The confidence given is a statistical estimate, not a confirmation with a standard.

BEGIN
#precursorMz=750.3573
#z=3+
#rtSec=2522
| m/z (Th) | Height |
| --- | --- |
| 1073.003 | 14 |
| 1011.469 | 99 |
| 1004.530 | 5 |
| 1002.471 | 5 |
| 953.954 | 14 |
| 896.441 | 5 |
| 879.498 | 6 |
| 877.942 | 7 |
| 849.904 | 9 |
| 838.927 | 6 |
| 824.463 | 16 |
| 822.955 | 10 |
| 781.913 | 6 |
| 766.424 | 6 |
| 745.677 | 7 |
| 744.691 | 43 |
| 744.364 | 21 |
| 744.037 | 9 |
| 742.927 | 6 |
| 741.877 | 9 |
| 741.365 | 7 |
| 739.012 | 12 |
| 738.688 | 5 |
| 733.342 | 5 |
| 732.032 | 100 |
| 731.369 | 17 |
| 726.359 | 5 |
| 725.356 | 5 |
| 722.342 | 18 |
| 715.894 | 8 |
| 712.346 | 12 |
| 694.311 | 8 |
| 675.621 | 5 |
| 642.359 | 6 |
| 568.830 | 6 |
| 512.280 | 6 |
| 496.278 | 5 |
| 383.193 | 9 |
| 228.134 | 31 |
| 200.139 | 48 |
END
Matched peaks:
512.28  y9 2+
568.83  y10 2+
642.36  y11 2+
715.89  y12 2+
838.93  y14 2+
896.44  y15 2+
953.95  y16 2+
1011.47  y17 2+
712.35  y18 3+
228.13  b2
1002.47  y17-H2O 2+
200.14  a2
Leading candidate: NLDDDDMFFLPHSVKEQAK
Confidence: 90%
Monoisotopic mass: 2248.0470 Da
Bonds covered: 9 of 18
Residues the ladder does not order: D6-M7, P11-K19

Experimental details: Conditions of this sample: run type: standard. Acquired with HCD fragmentation. No biological sample was used; the peptides were synthesised.